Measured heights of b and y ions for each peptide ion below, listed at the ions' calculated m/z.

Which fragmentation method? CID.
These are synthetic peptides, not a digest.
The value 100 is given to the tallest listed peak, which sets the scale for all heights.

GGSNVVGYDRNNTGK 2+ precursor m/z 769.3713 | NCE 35
305.182 (5.0) y3
316.125 (3.0) b4
402.702 (2.0) y7^2+
415.194 (15.0) b5
419.225 (2.0) y4
512.744 (3.0) y9^2+
514.262 (11.0) b6
533.268 (6.0) y5
562.278 (11.0) y10^2+
571.283 (3.0) b7
611.812 (5.0) y11^2+
667.808 (2.0) b13^2+
668.834 (7.0) y12^2+
689.369 (44.0) y6
696.319 (1.0) b14^2+
712.350 (9.0) y13^2+
734.347 (5.0) b8
740.861 (2.0) y14^2+
804.396 (17.0) y7
849.374 (10.0) b9
967.459 (18.0) y8
1005.475 (6.0) b10
1024.481 (100.0) y9
1119.518 (4.0) b11
1123.549 (56.0) y10
1222.617 (4.0) y11
1233.561 (9.0) b12
1334.608 (10.0) b13
1336.660 (1.0) y12
1391.630 (6.0) b14

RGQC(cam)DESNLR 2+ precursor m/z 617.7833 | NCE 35
175.119 (6.7) y1
214.130 (2.2) b2
288.203 (4.4) y2
342.188 (11.1) b3
402.246 (4.4) y3
417.164 (6.7) b7^2+
447.193 (2.2) y7^2+
474.185 (11.1) b8^2+
489.278 (100.0) y4
502.219 (28.9) b4
511.222 (2.2) y8^2+
530.727 (8.9) b9^2+
539.733 (17.8) y9^2+
733.348 (24.4) y6
746.289 (53.3) b6
833.321 (6.7) b7
893.378 (4.4) y7
947.364 (20.0) b8
1021.437 (2.2) y8
1060.448 (33.3) b9
1078.458 (20.0) y9

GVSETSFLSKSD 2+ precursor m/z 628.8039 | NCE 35
221.077 (34.0) y2
244.129 (5.0) b3
349.172 (39.0) y3
373.172 (5.0) b4
436.204 (65.0) y4
442.722 (1.0) y8^2+
474.219 (15.0) b5
507.243 (1.0) y9^2+
518.769 (20.0) b10^2+
549.288 (42.0) y5
550.759 (47.0) y10^2+
561.251 (16.0) b6
562.285 (96.0) b11^2+
600.293 (5.0) y11^2+
696.356 (28.0) y6
708.320 (16.0) b7
783.388 (37.0) y7
821.404 (46.0) b8
884.436 (36.0) y8
908.436 (51.0) b9
1013.479 (9.0) y9
1036.531 (100.0) b10
1100.511 (29.0) y10
1123.563 (13.0) b11

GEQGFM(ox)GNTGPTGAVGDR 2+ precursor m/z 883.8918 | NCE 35
290.146 (3.0) y2
315.130 (2.0) b3
347.167 (54.0) y3
372.151 (2.0) b4
446.236 (37.0) y4
517.273 (14.0) y5
519.220 (8.0) b5
574.294 (42.0) y6
624.786 (3.0) y13^2+
666.255 (17.0) b6
675.342 (4.0) y7
698.320 (8.0) y14^2+
723.277 (5.0) b7
726.830 (16.0) y15^2+
772.395 (59.0) y8
790.860 (58.0) y16^2+
829.416 (100.0) y9
837.320 (16.0) b8
855.381 (3.0) y17^2+
930.464 (60.0) y10
938.367 (20.0) b9
995.389 (10.0) b10
1044.507 (15.0) y11
1092.442 (1.0) b11
1101.528 (83.0) y12
1193.489 (10.0) b12
1248.564 (45.0) y13
1250.511 (5.0) b13
1321.548 (14.0) b14
1395.632 (7.0) y14
1420.616 (39.0) b15
1452.654 (18.0) y15
1477.638 (4.0) b16
1592.665 (14.0) b17

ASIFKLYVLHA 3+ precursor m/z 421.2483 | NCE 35
340.198 (33.3) y3
358.211 (66.7) y6^2+
412.239 (66.7) b7^2+
439.266 (100.0) y4
495.792 (100.0) y8^2+
602.330 (66.7) y5

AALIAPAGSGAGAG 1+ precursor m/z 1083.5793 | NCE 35
440.287 (2.0) b5
476.210 (2.0) y7
537.340 (1.0) b6
608.377 (7.0) b7
644.300 (100.0) y9
665.398 (5.0) b8
715.337 (45.0) y10
752.430 (10.0) b9
809.452 (8.0) b10
828.421 (7.0) y11
880.489 (35.0) b11
937.510 (20.0) b12
941.505 (9.0) y12
1008.547 (77.0) b13

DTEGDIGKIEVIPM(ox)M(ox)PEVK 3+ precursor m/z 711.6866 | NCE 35
246.181 (2.0) y2
432.204 (45.0) y7^2+
472.277 (3.0) y4
488.746 (10.0) y8^2+
518.173 (2.0) b5
529.754 (4.0) b10^2+
538.280 (2.0) y9^2+
579.288 (46.0) b11^2+
619.312 (4.0) y5
631.257 (4.0) b6
635.830 (57.0) b12^2+
659.343 (1.0) y11^2+
684.356 (4.0) b13^2+
751.901 (5.0) y13^2+
757.874 (1.0) b14^2+
766.347 (2.0) y6
808.444 (2.0) y14^2+
816.373 (2.0) b8
831.392 (3.0) b15^2+
863.400 (100.0) y7
894.468 (2.0) y16^2+
929.457 (2.0) b9
958.989 (2.0) y17^2+
976.484 (4.0) y8
993.974 (7.0) b18^2+
1058.500 (4.0) b10
1157.568 (25.0) b11
1270.652 (15.0) b12

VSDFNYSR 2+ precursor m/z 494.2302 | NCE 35
175.119 (4.0) y1
187.108 (24.0) b2
262.151 (6.0) y2
302.135 (10.0) b3
401.180 (7.0) y6^2+
425.214 (8.0) y3
449.203 (4.0) b4
539.257 (13.0) y4
563.246 (3.0) b5
686.326 (17.0) y5
726.309 (2.0) b6
801.353 (100.0) y6
813.341 (1.0) b7

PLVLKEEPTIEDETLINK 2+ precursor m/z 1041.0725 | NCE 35
310.213 (7.0) b3
374.240 (4.0) y3
423.297 (11.0) b4
487.324 (3.0) y4
551.392 (9.0) b5
588.372 (7.0) y5
680.434 (11.0) b6
682.869 (2.0) b12^2+
701.359 (2.0) y12^2+
717.414 (15.0) y6
747.390 (1.0) b13^2+
797.914 (3.0) b14^2+
809.477 (56.0) b7
829.928 (11.0) y14^2+
832.441 (12.0) y7
854.456 (7.0) b15^2+
886.470 (23.0) y15^2+
906.529 (3.0) b8
910.998 (6.0) b16^2+
936.004 (14.0) y16^2+
961.484 (15.0) y8
968.020 (9.0) b17^2+
992.546 (4.0) y17^2+
1007.577 (4.0) b9
1074.568 (4.0) y9
1120.661 (15.0) b10
1175.615 (4.0) y10
1249.704 (9.0) b11
1272.668 (100.0) y11
1364.731 (14.0) b12
1401.711 (31.0) y12
1493.773 (7.0) b13
1530.753 (48.0) y13
1594.821 (5.0) b14
1658.848 (16.0) y14
1707.905 (13.0) b15
1771.932 (5.0) y15
1820.989 (13.0) b16

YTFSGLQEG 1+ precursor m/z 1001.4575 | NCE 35
333.140 (6.0) y3
446.225 (3.0) y4
499.219 (3.0) b4
503.246 (6.0) y5
556.240 (4.0) b5
590.278 (26.0) y6
669.324 (44.0) b6
737.346 (41.0) y7
797.383 (69.0) b7
838.394 (2.0) y8
926.425 (100.0) b8